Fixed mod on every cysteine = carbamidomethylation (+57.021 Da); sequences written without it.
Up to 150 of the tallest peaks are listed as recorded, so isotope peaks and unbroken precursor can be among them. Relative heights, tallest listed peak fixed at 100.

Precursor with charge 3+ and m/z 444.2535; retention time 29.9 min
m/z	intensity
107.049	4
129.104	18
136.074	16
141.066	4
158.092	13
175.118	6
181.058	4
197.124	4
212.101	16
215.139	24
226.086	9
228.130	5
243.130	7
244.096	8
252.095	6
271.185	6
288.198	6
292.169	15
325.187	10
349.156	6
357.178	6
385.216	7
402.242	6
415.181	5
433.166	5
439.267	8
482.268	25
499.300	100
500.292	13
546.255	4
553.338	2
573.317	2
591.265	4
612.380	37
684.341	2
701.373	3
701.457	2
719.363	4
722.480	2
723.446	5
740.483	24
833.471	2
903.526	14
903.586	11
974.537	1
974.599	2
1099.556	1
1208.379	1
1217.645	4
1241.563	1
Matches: {"LENAYKIPNLR": "99%"}
Calculated mass: 1329.7405 Da; Mass error: -1.4 ppm; Matched intensity: 70%; Bonds covered: 10 of 10; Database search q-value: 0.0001; Neutral mass: 1329.739 Da
Peak identities:
ion	m/z
imm(Y)	136.074
y1-NH3	158.092
y1	175.118
PN internal	212.101
a2	215.139
NL internal	228.130
b2	243.130
y2	288.198
IPN internal	325.187
b3	357.178
y3-NH3	385.216
y3	402.242
y4-NH3	482.268
y4	499.300
b5	591.265
y5	612.380
b6-H2O	701.373
b6	719.363
y6-NH3	723.446
y6	740.483
y7	903.526
y10	1217.645

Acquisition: Species sampled: Oryctolagus cuniculus. The sample was digested using trypsin. Data were collected on TripleTOF 5600.